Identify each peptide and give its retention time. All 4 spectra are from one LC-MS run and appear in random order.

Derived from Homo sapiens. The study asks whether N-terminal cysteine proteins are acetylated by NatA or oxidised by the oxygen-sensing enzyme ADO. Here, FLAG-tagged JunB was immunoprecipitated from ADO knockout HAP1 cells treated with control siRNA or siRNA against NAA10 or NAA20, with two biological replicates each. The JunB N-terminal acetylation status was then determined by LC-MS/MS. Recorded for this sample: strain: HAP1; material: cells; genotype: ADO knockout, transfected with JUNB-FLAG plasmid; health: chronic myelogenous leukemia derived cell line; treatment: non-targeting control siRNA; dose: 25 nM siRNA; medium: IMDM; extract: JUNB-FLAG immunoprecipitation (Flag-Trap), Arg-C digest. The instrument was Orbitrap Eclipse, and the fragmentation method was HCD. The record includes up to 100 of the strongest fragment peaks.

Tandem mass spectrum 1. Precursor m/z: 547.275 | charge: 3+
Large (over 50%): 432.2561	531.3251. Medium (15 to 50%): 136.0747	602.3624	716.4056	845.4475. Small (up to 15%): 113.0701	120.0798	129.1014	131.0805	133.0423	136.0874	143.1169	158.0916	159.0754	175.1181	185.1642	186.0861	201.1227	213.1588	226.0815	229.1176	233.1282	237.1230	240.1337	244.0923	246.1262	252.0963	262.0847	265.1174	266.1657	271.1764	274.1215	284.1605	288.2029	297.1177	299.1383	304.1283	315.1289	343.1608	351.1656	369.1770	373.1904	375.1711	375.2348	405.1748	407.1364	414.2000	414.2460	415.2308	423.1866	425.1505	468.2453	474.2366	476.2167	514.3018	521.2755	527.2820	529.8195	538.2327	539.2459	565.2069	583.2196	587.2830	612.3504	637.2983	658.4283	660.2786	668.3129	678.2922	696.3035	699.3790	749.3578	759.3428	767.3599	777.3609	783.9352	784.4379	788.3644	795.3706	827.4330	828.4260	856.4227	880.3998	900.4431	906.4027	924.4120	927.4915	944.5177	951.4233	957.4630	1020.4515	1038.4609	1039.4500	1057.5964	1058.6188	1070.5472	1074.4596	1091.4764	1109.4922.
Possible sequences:
1) GTYTC[+57.0215]LVENAVGSIR (confident)
Identified fragments:
- a2, 131.0805
- immonium C(cam), 133.0423
- immonium Y, 136.0747
- y1-NH3, 158.0916
- b2, 159.0754
- y1, 175.1181
- internal-LV-CO, 185.1642
- internal-NA, 186.0861
- internal-SI, 201.1227
- internal-LV, 213.1588
- internal-EN-H2O, 226.0815
- internal-VE, 229.1176
- internal-TY-CO, 237.1230
- internal-EN, 244.0923
- internal-C[+57.0215]L-CO, 246.1262
- internal-TC[+57.0215], 262.0847
- internal-TY, 265.1174
- y5++, 266.1657
- y2-NH3, 271.1764
- internal-C[+57.0215]L, 274.1215
- y2, 288.2029
- internal-ENA-H2O, 297.1177
- b3-H2O, 304.1283
- internal-ENA, 315.1289
- internal-VEN, 343.1608
- internal-C[+57.0215]LV, 373.1904
- internal-TC[+57.0215]L, 375.1711
- y3, 375.2348
- b4-H2O, 405.1748
- internal-YTC[+57.0215]-H2O, 407.1364
- internal-VENA, 414.2000
- y4-H2O, 414.2460
- y4-NH3, 415.2308
- b4, 423.1866
- internal-YTC[+57.0215], 425.1505
- y4, 432.2561
- internal-TC[+57.0215]LV, 474.2366
- y5-NH3, 514.3018
- y5, 531.3251
- internal-YTC[+57.0215]L, 538.2327
- b5-H2O, 565.2069
- b5, 583.2196
- y6, 602.3624
- b6-H2O, 678.2922
- b6, 696.3035
- y7-NH3, 699.3790
- y7, 716.4056
- b7-H2O, 777.3609
- b7, 795.3706
- y8-H2O, 827.4330
- y8-NH3, 828.4260
- y8, 845.4475
- b8-H2O, 906.4027
- b8, 924.4120
- y9-NH3, 927.4915
- y9, 944.5177
- b9-H2O, 1020.4515
- b9, 1038.4609
- y10, 1057.5964
- b10-H2O, 1091.4764
- b10, 1109.4922
RT (min): 60.5

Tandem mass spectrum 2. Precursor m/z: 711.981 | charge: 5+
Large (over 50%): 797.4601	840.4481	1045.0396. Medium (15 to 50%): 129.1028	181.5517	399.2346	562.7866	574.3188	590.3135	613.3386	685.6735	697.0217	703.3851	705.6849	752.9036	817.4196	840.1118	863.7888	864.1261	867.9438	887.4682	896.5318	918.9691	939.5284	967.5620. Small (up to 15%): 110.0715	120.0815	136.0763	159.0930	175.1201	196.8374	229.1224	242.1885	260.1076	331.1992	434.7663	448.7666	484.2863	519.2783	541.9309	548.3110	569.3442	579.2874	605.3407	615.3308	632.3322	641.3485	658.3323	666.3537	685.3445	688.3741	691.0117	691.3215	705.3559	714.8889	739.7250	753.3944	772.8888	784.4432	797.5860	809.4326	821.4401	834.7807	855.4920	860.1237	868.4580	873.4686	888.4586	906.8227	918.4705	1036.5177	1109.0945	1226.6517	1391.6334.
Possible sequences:
1) LAREVLDVAAGMIKPGVTTEEIDHAVHLAC[+57.0215]IAR (confident)
Identified fragments:
- immonium H, 110.0715
- y1, 175.1201
- internal-EV, 229.1224
- internal-IK, 242.1885
- internal-AGM, 260.1076
- b7++, 399.2346
- b8++, 448.7666
- b9++, 484.2863
- y4, 519.2783
- b11++, 548.3110
- b5, 569.3442
- y10++, 574.3188
- y5, 590.3135
- y12++, 688.3741
- y19+++, 697.0217
- y6, 703.3851
- y20+++, 739.7250
- y13++, 752.9036
- b7, 797.4601
- y14++, 817.4196
- y23+++, 840.1118
- y7, 840.4481
- y24+++, 863.7888
- y24+++ isotope, 864.1261
- y15++, 867.9438
- y25+++, 887.4682
- b8, 896.5318
- y16++, 918.4705
- y16++ isotope, 918.9691
- y8, 939.5284
- b9, 967.5620
- y19-NH3++, 1036.5177
- y19++, 1045.0396
- y20++, 1109.0945
- b12, 1226.6517
RT (min): 63.5

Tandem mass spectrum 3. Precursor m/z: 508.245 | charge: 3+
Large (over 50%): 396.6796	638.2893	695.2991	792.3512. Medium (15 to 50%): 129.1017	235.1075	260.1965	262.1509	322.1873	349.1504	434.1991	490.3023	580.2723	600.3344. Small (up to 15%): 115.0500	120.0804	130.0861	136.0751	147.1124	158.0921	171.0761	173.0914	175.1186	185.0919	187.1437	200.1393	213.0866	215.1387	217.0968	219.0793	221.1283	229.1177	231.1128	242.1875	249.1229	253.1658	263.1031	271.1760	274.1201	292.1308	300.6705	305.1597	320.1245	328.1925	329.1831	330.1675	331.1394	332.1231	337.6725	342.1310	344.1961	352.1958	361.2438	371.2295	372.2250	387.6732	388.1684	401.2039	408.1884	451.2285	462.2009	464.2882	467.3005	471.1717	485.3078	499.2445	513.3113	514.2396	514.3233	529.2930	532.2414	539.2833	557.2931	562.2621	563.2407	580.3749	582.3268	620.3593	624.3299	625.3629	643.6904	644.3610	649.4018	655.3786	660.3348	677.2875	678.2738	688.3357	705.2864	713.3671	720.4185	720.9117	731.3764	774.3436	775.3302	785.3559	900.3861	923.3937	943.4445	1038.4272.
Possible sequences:
1) AKATLDMPDEEFR (confident)
Identified fragments:
- immonium F, 120.0804
- y1-NH3, 158.0921
- internal-AT, 173.0914
- y1, 175.1186
- internal-PD-CO, 185.0919
- internal-TL-CO, 187.1437
- b2, 200.1393
- internal-PD, 213.0866
- internal-TL, 215.1387
- internal-LD, 229.1177
- b3-H2O, 253.1658
- b3, 271.1760
- b6++, 300.6705
- y2-NH3, 305.1597
- y2, 322.1873
- internal-TLD, 330.1675
- internal-PDE, 342.1310
- b4, 372.2250
- y6-H2O++, 387.6732
- y6-NH3++, 388.1684
- y6++, 396.6796
- internal-ATLD, 401.2039
- y3-NH3, 434.1991
- y3, 451.2285
- y7++, 462.2009
- b5-H2O, 467.3005
- internal-PDEE, 471.1717
- b5, 485.3078
- y4-H2O, 562.2621
- y4-NH3, 563.2407
- y4, 580.2723
- b6-H2O, 582.3268
- b6, 600.3344
- y5-H2O, 677.2875
- y5-NH3, 678.2738
- y5, 695.2991
- b7-H2O, 713.3671
- b7, 731.3764
- y6-H2O, 774.3436
- y6-NH3, 775.3302
- y6, 792.3512
- y7, 923.3937
- y8, 1038.4272
RT (min): 37.9

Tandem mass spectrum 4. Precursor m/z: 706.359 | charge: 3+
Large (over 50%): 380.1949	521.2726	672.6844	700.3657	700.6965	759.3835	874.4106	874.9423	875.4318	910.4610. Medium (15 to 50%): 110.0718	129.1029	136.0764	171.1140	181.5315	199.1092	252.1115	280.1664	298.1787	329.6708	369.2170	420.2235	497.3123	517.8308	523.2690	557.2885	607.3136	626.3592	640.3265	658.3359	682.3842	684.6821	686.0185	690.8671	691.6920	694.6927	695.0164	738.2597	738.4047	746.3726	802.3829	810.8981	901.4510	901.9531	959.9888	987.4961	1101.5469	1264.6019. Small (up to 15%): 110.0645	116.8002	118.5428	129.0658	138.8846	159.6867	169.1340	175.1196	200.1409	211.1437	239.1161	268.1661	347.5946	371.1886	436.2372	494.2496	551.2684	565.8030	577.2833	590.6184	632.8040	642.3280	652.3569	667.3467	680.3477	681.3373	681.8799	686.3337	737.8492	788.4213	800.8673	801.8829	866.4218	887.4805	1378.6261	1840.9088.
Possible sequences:
1) TPVAKELNYNLDTHTSTGR (confident)
Identified fragments:
- immonium H, 110.0718
- immonium Y, 136.0764
- a2, 171.1140
- y1, 175.1196
- b2, 199.1092
- internal-AK, 200.1409
- internal-TH, 239.1161
- internal-PVA, 268.1661
- b3-H2O, 280.1664
- b3, 298.1787
- y6++, 329.6708
- b4, 369.2170
- y7-H2O++, 371.1886
- y7++, 380.1949
- y4, 420.2235
- y9++, 494.2496
- b5, 497.3123
- y5, 521.2726
- y10++, 551.2684
- b10-NH3++, 557.2885
- b10++, 565.8030
- b6, 626.3592
- y11++, 632.8040
- y6-H2O, 640.3265
- y6, 658.3359
- y18+++, 672.6844
- p-H2O+++, 700.3657
- p-NH3+++, 700.6965
- y13-NH3++, 737.8492
- y13++, 746.3726
- y7, 759.3835
- y14-H2O++, 801.8829
- y14-NH3++, 802.3829
- y14++, 810.8981
- y15-NH3++, 866.4218
- y8, 874.4106
- y15++, 874.9423
- y16-H2O++, 901.4510
- y16-NH3++, 901.9531
- y16++, 910.4610
- y17++, 959.9888
- y9, 987.4961
- y10, 1101.5469
- y11, 1264.6019
RT (min): 30.7